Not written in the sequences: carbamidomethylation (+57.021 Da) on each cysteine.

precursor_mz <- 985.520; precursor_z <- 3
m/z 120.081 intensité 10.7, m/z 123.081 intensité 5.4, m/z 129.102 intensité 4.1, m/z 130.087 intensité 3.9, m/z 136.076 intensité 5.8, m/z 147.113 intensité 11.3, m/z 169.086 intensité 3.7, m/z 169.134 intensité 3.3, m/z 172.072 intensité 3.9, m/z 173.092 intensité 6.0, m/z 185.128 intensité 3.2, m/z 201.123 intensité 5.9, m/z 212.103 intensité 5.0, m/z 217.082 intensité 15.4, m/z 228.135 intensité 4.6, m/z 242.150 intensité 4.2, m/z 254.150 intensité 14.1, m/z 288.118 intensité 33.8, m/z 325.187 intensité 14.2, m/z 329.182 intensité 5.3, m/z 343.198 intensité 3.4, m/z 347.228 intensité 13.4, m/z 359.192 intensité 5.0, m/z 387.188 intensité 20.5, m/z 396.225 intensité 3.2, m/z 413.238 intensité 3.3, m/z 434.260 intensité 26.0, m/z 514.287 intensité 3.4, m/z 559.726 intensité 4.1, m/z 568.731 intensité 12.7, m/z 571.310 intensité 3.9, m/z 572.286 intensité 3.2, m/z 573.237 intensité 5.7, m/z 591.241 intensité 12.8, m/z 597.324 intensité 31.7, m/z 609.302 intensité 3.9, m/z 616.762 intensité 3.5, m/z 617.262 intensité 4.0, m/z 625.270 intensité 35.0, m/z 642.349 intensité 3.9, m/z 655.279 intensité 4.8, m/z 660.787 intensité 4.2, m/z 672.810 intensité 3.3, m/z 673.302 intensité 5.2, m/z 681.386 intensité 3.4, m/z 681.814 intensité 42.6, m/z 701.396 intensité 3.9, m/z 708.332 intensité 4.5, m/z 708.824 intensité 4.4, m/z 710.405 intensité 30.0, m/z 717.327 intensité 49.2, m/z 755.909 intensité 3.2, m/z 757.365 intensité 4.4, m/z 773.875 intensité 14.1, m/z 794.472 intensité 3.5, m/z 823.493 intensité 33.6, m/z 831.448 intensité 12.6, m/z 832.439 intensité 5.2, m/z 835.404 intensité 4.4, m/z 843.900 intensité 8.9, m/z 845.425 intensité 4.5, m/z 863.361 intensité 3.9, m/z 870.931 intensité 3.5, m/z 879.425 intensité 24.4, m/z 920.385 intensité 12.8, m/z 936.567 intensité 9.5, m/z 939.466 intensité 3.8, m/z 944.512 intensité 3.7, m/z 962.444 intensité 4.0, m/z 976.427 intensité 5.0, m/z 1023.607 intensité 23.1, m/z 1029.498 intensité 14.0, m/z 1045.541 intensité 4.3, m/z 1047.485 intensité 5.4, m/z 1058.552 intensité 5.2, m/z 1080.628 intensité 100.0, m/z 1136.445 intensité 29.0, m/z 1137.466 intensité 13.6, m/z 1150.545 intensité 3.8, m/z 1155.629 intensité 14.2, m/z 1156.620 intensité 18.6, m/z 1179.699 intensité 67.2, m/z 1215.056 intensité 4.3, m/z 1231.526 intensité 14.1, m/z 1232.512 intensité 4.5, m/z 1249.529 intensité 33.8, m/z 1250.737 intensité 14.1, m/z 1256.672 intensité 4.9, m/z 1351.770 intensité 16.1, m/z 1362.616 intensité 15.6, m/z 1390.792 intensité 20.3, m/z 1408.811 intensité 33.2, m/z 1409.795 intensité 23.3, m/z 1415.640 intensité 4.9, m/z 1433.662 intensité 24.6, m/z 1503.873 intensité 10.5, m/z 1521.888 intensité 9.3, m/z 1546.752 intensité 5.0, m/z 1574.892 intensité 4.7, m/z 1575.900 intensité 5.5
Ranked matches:
- SEAVGM(ox)SNQTDLLALGTAVGSILLYSTVK	0.99
Mods: oxidation on M6
Elemental formula: C128H216N32O45S
Calculated mass: 2953.5318 Da
Intensity explained: 61%
Bonds covered: 22 of 28
Organism: Homo sapiens
Measured neutral mass: 2953.538 Da
Residues whose order the peaks leave open: S1-E2, G5-M6, S7-Q9, T10-D11, T27-V28
Assignments: 129.102 y_1-H2O | 130.087 y_1-NH3 | 136.076 immonium Y | 147.113 y_1 | 173.092 int(TA) | 185.128 int(LA) | 201.123 int(SI) | 217.082 b_2 | 228.135 int(AVG) | 242.150 int(ALG) | 288.118 b_3 | 329.182 int(GTAV) | 343.198 int(ALGT) | 347.228 y_3 | 359.192 a_4 | 387.188 b_4 | 413.238 int(DLLA) | 434.260 y_4 | 573.237 b_6-H2O | 591.241 b_6 | 597.324 y_5 | 710.405 y_6 | 823.493 y_7 | 920.385 b_9 | 936.567 y_8 | 1023.607 y_9 | 1080.628 y_10 | 1136.445 b_11 | 1179.699 y_11 | 1231.526 b_12-H2O | 1232.512 b_12-NH3 | 1249.529 b_12 | 1250.737 y_12 | 1351.770 y_13 | 1362.616 b_13 | 1390.792 y_14-H2O | 1408.811 y_14 | 1415.640 b_14-H2O | 1433.662 b_14 | 1503.873 y_15-H2O | 1521.888 y_15 | 1546.752 b_15 | 1574.892 y_16-H2O | 1575.900 y_16-NH3

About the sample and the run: The sample is from Homo sapiens. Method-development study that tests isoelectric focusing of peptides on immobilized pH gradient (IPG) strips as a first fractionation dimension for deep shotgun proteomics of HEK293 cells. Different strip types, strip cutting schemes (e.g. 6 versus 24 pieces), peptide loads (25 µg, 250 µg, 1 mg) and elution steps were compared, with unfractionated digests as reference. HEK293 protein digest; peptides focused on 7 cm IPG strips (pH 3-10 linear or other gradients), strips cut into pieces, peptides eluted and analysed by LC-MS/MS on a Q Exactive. Sample conditions: run type: fraction series; strain: HEK293; material: cells; fraction: 05. Proteolytic enzyme: trypsin. Precursor fragmentation: HCD.